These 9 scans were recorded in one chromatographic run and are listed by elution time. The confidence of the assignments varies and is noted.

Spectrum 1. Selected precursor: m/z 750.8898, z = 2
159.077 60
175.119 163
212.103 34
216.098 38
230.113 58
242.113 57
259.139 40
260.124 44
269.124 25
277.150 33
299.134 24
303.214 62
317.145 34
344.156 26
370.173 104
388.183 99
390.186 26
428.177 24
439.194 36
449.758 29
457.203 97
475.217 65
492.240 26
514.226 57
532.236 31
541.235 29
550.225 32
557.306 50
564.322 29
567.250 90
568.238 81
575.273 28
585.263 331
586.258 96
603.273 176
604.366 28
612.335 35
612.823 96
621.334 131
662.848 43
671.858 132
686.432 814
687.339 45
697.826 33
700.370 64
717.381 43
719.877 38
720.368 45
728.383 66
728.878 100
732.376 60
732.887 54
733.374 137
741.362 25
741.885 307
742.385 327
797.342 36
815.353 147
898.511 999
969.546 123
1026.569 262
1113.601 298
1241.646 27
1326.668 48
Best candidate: TGTQSGAPDPTK[+57.0215]KR
Match probability: 0.70
Competing matches: none found
Marked peaks:
159.077 60 b2
175.119 163 y1
212.103 34 int. TQ-H2O
216.098 38 int. QS
230.113 58 int. TQ
242.113 57 b3-H2O
259.139 40 none
260.124 44 b3
269.124 25 none
277.150 33 none
299.134 24 int. TQS-H2O
303.214 62 y2
317.145 34 int. TQS
344.156 26 int. QSGA
370.173 104 b4-H2O
388.183 99 b4
390.186 26 none
428.177 24 none
439.194 36 none
449.758 29 y7 2+
457.203 97 b5-H2O
475.217 65 b5
492.240 26 none
514.226 57 b6-H2O
532.236 31 b6
541.235 29 none
550.225 32 none
557.306 50 y10 2+
564.322 29 none
567.250 90 none
568.238 81 none
575.273 28 none
585.263 331 b7-H2O
586.258 96 none
603.273 176 b7
604.366 28 none
612.335 35 y11-H2O 2+
612.823 96 y11-NH3 2+
621.334 131 y11 2+
662.848 43 y12-H2O 2+
671.858 132 y12 2+
686.432 814 y5
687.339 45 none
697.826 33 none
700.370 64 y13 2+
717.381 43 none
719.877 38 none
720.368 45 none
728.383 66 none
728.878 100 none
732.376 60 none
732.887 54 none
733.374 137 none
741.362 25 none
741.885 307 p-H2O 2+
742.385 327 p-NH3 2+
797.342 36 b9-H2O
815.353 147 b9
898.511 999 y7
969.546 123 y8
1026.569 262 y9
1113.601 298 y10
1241.646 27 none
1326.668 48 b13

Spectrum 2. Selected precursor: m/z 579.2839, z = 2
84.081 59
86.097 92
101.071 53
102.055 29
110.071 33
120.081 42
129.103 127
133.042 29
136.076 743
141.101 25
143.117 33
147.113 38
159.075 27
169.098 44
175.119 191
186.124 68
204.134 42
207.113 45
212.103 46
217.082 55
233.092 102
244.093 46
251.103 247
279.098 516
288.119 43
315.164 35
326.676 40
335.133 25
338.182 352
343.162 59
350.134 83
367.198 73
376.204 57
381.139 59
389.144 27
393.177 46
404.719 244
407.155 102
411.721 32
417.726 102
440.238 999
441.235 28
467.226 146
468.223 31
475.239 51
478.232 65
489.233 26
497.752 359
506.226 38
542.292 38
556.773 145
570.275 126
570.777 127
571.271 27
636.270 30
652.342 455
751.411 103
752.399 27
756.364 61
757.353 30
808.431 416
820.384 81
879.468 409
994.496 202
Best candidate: YDAGVK[+57.0215]EYR
Match probability: 0.75
Competing matches: none found
Marked peaks:
84.081 59 none
86.097 92 none
101.071 53 none
102.055 29 Imm-E
110.071 33 none
120.081 42 none
129.103 127 none
133.042 29 none
136.076 743 Imm-Y
141.101 25 none
143.117 33 none
147.113 38 none
159.075 27 none
169.098 44 none
175.119 191 y1
186.124 68 none
204.134 42 none
207.113 45 none
212.103 46 none
217.082 55 none
233.092 102 none
244.093 46 int. DAG
251.103 247 a2
279.098 516 b2
288.119 43 none
315.164 35 int. K[+57.0215]E
326.676 40 y4 2+
335.133 25 none
338.182 352 y2
343.162 59 int. DAGV
350.134 83 b3
367.198 73 none
376.204 57 y5 2+
381.139 59 none
389.144 27 b4-H2O
393.177 46 none
404.719 244 y6 2+
407.155 102 b4
411.721 32 none
417.726 102 none
440.238 999 y7 2+
441.235 28 none
467.226 146 y3
468.223 31 none
475.239 51 none
478.232 65 a5
489.233 26 y8-NH3 2+
497.752 359 y8 2+
506.226 38 b5
542.292 38 none
556.773 145 none
570.275 126 p-H2O 2+
570.777 127 p-H2O 2+ 13C
571.271 27 none
636.270 30 none
652.342 455 y4
751.411 103 y5
752.399 27 none
756.364 61 none
757.353 30 none
808.431 416 y6
820.384 81 b7
879.468 409 y7
994.496 202 y8

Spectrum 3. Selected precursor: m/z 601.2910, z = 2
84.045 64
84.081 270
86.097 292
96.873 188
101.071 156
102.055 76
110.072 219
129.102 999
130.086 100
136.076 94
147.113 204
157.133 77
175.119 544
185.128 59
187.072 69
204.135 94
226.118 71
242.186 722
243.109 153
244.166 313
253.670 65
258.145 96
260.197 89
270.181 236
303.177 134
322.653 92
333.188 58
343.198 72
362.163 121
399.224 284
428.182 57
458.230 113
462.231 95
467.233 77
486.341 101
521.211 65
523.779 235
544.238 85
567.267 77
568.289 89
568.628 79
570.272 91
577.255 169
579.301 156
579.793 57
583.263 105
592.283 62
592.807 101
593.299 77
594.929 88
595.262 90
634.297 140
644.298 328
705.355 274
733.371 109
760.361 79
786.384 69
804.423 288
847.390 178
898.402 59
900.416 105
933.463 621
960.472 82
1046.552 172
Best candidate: IGC[+57.0215]HVIAC[+57.0215]DR at M+1
Match probability: 0.75
Competing matches: none found
Marked peaks:
84.045 64 none
84.081 270 none
86.097 292 Imm-L/I
96.873 188 none
101.071 156 none
102.055 76 none
110.072 219 Imm-H
129.102 999 none
130.086 100 none
136.076 94 none
147.113 204 none
157.133 77 none
175.119 544 y1
185.128 59 none
187.072 69 none
204.135 94 none
226.118 71 none
242.186 722 none
243.109 153 none
244.166 313 none
253.670 65 none
258.145 96 none
260.197 89 none
270.181 236 none
303.177 134 none
322.653 92 none
333.188 58 none
343.198 72 none
362.163 121 none
399.224 284 none
428.182 57 none
458.230 113 none
462.231 95 none
467.233 77 none
486.341 101 none
521.211 65 y4
523.779 235 none
544.238 85 y9 2+
567.267 77 b5
568.289 89 none
568.628 79 none
570.272 91 none
577.255 169 none
579.301 156 none
579.793 57 none
583.263 105 none
592.283 62 none
592.807 101 none
593.299 77 none
594.929 88 none
595.262 90 none
634.297 140 y5
644.298 328 none
705.355 274 none
733.371 109 y6
760.361 79 none
786.384 69 none
804.423 288 none
847.390 178 none
898.402 59 none
900.416 105 none
933.463 621 none
960.472 82 none
1046.552 172 none

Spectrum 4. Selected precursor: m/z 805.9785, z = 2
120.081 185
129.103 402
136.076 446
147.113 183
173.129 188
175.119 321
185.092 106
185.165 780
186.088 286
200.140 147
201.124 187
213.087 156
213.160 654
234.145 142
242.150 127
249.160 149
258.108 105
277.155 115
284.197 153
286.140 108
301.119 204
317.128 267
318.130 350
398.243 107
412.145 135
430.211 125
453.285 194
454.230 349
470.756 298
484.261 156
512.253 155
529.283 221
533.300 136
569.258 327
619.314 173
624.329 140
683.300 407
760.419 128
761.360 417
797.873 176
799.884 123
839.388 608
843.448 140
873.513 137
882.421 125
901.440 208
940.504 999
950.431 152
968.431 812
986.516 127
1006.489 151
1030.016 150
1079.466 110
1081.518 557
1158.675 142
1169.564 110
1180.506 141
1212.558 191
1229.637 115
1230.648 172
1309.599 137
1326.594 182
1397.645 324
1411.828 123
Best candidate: AKGPVATLLVQN[+0.9840]GTLK
Match probability: 0.55
Competing matches: none found
Marked peaks:
120.081 185 none
129.103 402 y1-H2O
136.076 446 none
147.113 183 y1
173.129 188 none
175.119 321 none
185.092 106 none
185.165 780 none
186.088 286 none
200.140 147 b2
201.124 187 none
213.087 156 none
213.160 654 none
234.145 142 none
242.150 127 none
249.160 149 none
258.108 105 none
277.155 115 none
284.197 153 none
286.140 108 none
301.119 204 none
317.128 267 none
318.130 350 none
398.243 107 none
412.145 135 none
430.211 125 none
453.285 194 b5
454.230 349 none
470.756 298 none
484.261 156 none
512.253 155 none
529.283 221 none
533.300 136 y5
569.258 327 none
619.314 173 none
624.329 140 none
683.300 407 none
760.419 128 y7
761.360 417 none
797.873 176 none
799.884 123 none
839.388 608 none
843.448 140 none
873.513 137 y8
882.421 125 none
901.440 208 none
940.504 999 none
950.431 152 none
968.431 812 none
986.516 127 none
1006.489 151 none
1030.016 150 none
1079.466 110 none
1081.518 557 none
1158.675 142 y11
1169.564 110 none
1180.506 141 none
1212.558 191 none
1229.637 115 none
1230.648 172 none
1309.599 137 none
1326.594 182 none
1397.645 324 none
1411.828 123 y14

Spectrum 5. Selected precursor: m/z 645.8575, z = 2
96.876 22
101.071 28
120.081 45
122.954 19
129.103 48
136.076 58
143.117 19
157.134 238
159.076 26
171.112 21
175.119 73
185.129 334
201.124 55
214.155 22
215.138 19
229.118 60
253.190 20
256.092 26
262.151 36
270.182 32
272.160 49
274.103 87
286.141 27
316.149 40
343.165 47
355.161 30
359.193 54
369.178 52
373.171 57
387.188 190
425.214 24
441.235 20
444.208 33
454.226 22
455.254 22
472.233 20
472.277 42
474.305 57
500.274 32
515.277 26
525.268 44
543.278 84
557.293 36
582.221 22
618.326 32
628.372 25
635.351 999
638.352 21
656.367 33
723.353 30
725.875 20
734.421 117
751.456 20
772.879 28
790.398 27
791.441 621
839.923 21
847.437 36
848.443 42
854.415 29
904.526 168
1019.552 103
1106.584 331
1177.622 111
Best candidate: IASDLGVPLYSR
Match probability: 0.99
Competing matches: none found
Molecular formula: C58H95N15O18; Precursor mass error: +1.9 ppm; Bond coverage: 10 of 11
Marked peaks:
96.876 22 none
101.071 28 none
120.081 45 none
122.954 19 none
129.103 48 none
136.076 58 Imm-Y
143.117 19 int. LG-CO
157.134 238 a2
159.076 26 int. AS
171.112 21 int. LG
175.119 73 y1
185.129 334 b2
201.124 55 int. DL-CO
214.155 22 none
215.138 19 none
229.118 60 int. DL
253.190 20 none
256.092 26 int. ASD-H2O
262.151 36 y2
270.182 32 int. LGV
272.160 49 b3
274.103 87 int. ASD
286.141 27 int. DLG
316.149 40 int. SDL
343.165 47 none
355.161 30 none
359.193 54 a4
369.178 52 b4-H2O
373.171 57 int. SDLG
387.188 190 b4
425.214 24 y3
441.235 20 none
444.208 33 none
454.226 22 none
455.254 22 none
472.233 20 none
472.277 42 a5
474.305 57 none
500.274 32 b5
515.277 26 none
525.268 44 none
543.278 84 none
557.293 36 b6
582.221 22 none
618.326 32 y5-NH3
628.372 25 none
635.351 999 y5
638.352 21 b7-H2O
656.367 33 b7
723.353 30 none
725.875 20 none
734.421 117 y6
751.456 20 none
772.879 28 none
790.398 27 none
791.441 621 y7
839.923 21 none
847.437 36 none
848.443 42 none
854.415 29 none
904.526 168 y8
1019.552 103 y9
1106.584 331 y10
1177.622 111 y11

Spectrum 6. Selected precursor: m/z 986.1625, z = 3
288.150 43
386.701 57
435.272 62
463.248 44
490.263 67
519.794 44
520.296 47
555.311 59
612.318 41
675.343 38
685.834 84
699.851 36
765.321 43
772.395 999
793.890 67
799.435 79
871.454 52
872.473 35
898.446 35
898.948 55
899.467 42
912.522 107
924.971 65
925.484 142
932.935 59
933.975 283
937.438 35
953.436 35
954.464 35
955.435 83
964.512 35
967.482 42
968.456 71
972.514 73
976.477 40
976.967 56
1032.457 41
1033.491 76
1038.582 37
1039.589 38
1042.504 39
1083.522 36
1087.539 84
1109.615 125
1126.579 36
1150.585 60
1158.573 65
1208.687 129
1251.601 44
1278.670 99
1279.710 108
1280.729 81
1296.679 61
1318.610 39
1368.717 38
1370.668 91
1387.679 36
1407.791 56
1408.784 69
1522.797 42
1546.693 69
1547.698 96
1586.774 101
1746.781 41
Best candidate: MRPGAVVVDLAVAQGGNC[+57.0215]ADTVPGQTVDR at M+3
Match probability: 0.90
Competing matches: MRPGAVVVDLAVAQ[+0.9840]GGNC[+57.0215]ADTVPGQTVDR at M+2, 0.05
Molecular formula: C122H205N39O42S2; Bond coverage: 16 of 28
Marked peaks (best match):
288.150 43 b2
386.701 57 y7 2+
435.272 62 none
463.248 44 b9 2+
490.263 67 y4
519.794 44 b10 2+
520.296 47 b10 2+ 13C
555.311 59 b11 2+
612.318 41 b6
675.343 38 y6
685.834 84 none
699.851 36 none
765.321 43 none
772.395 999 y7
793.890 67 none
799.435 79 none
871.454 52 y8
872.473 35 none
898.446 35 b18 2+
898.948 55 b18 2+ 13C
899.467 42 none
912.522 107 none
924.971 65 b19-H2O 2+
925.484 142 b9
932.935 59 none
933.975 283 b19 2+
937.438 35 none
953.436 35 none
954.464 35 none
955.435 83 none
964.512 35 none
967.482 42 none
968.456 71 none
972.514 73 y9
976.477 40 none
976.967 56 none
1032.457 41 none
1033.491 76 b21-NH3 2+
1038.582 37 b10
1039.589 38 b10 13C
1042.504 39 none
1083.522 36 none
1087.539 84 y10
1109.615 125 b11
1126.579 36 none
1150.585 60 none
1158.573 65 y11
1208.687 129 b12
1251.601 44 none
1278.670 99 none
1279.710 108 b13
1280.729 81 none
1296.679 61 none
1318.610 39 y12
1368.717 38 none
1370.668 91 none
1387.679 36 none
1407.791 56 b14
1408.784 69 b14 13C
1522.797 42 none
1546.693 69 y15
1547.698 96 y15 13C
1586.774 101 none
1746.781 41 none

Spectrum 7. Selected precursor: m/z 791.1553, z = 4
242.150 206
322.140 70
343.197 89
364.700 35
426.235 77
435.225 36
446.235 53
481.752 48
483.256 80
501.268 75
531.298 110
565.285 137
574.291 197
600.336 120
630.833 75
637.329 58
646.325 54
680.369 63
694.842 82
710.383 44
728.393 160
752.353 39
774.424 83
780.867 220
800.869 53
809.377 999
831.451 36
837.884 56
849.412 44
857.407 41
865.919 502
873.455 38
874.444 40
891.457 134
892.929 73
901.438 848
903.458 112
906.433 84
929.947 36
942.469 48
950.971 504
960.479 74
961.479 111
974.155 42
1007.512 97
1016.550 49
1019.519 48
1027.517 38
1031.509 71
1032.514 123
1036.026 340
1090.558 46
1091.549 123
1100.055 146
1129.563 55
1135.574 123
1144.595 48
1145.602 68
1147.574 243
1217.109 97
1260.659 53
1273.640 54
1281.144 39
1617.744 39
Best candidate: unknown

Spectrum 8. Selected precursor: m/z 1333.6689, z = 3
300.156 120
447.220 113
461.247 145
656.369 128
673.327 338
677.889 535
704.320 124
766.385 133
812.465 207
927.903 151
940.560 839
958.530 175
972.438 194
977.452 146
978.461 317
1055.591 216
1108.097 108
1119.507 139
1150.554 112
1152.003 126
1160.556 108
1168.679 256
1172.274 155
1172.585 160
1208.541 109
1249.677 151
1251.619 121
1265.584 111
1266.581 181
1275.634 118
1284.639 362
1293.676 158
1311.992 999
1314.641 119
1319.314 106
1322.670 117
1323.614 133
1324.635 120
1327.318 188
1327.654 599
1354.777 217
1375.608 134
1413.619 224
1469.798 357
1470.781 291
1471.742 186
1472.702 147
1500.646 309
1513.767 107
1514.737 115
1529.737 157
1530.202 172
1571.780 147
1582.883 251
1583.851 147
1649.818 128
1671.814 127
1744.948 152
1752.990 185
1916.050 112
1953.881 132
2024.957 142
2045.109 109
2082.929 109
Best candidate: IQQDTDRDFFM[+15.9949]SPGEAVEYGLIDSVIDKRPIQAVE at M+1
Match probability: 0.90
Competing matches: none found
Molecular formula: C175H273N45O60S; Bond coverage: 19 of 34
Marked peaks:
300.156 120 y3-H2O
447.220 113 none
461.247 145 none
656.369 128 y6
673.327 338 none
677.889 535 y12 2+
704.320 124 none
766.385 133 none
812.465 207 y7
927.903 151 b16 2+
940.560 839 y8
958.530 175 y17 2+
972.438 194 b8
977.452 146 b17 2+
978.461 317 none
1055.591 216 y9
1108.097 108 y20 2+
1119.507 139 b9
1150.554 112 none
1152.003 126 b20 2+
1160.556 108 none
1168.679 256 y10
1172.274 155 none
1172.585 160 none
1208.541 109 b21 2+
1249.677 151 y23 2+
1251.619 121 none
1265.584 111 none
1266.581 181 b10
1275.634 118 none
1284.639 362 none
1293.676 158 none
1311.992 999 p-CH4SO 3+
1314.641 119 none
1319.314 106 none
1322.670 117 none
1323.614 133 none
1324.635 120 none
1327.318 188 p-H2O 3+
1327.654 599 p-NH3 3+
1354.777 217 y12
1375.608 134 none
1413.619 224 b11
1469.798 357 y13
1470.781 291 none
1471.742 186 none
1472.702 147 none
1500.646 309 b12
1513.767 107 y27 2+
1514.737 115 none
1529.737 157 none
1530.202 172 none
1571.780 147 none
1582.883 251 y14
1583.851 147 none
1649.818 128 none
1671.814 127 b29 2+
1744.948 152 none
1752.990 185 y16
1916.050 112 y17
1953.881 132 b17
2024.957 142 none
2045.109 109 y18
2082.929 109 b18

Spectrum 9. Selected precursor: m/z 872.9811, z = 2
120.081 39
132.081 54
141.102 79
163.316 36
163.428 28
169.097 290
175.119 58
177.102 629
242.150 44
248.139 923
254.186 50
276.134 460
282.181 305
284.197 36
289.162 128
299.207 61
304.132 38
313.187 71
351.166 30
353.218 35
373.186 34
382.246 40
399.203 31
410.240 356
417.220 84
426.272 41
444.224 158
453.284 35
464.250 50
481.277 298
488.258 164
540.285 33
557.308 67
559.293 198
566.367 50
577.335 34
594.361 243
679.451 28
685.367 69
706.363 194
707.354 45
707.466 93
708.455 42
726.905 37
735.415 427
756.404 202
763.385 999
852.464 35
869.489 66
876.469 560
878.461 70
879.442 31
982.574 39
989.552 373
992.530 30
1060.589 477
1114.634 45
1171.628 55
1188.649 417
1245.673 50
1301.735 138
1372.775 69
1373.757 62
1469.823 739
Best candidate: [+57.0215]-FAPALQALLGFAAQGGR
Match probability: 0.50
Competing matches: none found
Marked peaks:
120.081 39 Imm-F
132.081 54 none
141.102 79 int. AP-CO
163.316 36 none
163.428 28 none
169.097 290 int. AP
175.119 58 y1
177.102 629 a1
242.150 44 int. LQ
248.139 923 a2
254.186 50 none
276.134 460 b2
282.181 305 int. PAL
284.197 36 int. LLG
289.162 128 y3
299.207 61 none
304.132 38 none
313.187 71 int. ALQ
351.166 30 none
353.218 35 int. APAL
373.186 34 b3
382.246 40 none
399.203 31 none
410.240 356 int. PALQ
417.220 84 y4
426.272 41 int. LQAL
444.224 158 b4
453.284 35 none
464.250 50 none
481.277 298 int. PALQA
488.258 164 y5
540.285 33 none
557.308 67 b5
559.293 198 y6
566.367 50 none
577.335 34 none
594.361 243 int. PALQAL
679.451 28 none
685.367 69 b6
706.363 194 y7
707.354 45 none
707.466 93 none
708.455 42 none
726.905 37 y15-NH3 2+
735.415 427 y15 2+
756.404 202 b7
763.385 999 y8
852.464 35 b8-NH3
869.489 66 b8
876.469 560 y9
878.461 70 none
879.442 31 none
982.574 39 b9
989.552 373 y10
992.530 30 none
1060.589 477 y11
1114.634 45 none
1171.628 55 y12-NH3
1188.649 417 y12
1245.673 50 none
1301.735 138 y13
1372.775 69 y14
1373.757 62 none
1469.823 739 y15

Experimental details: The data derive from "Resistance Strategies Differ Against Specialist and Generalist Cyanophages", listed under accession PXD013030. Experimental condition: organism: Synechococcus; treatment: cyanophage infection. The digesting enzyme was trypsin. Run on Q Exactive, fragmented with HCD.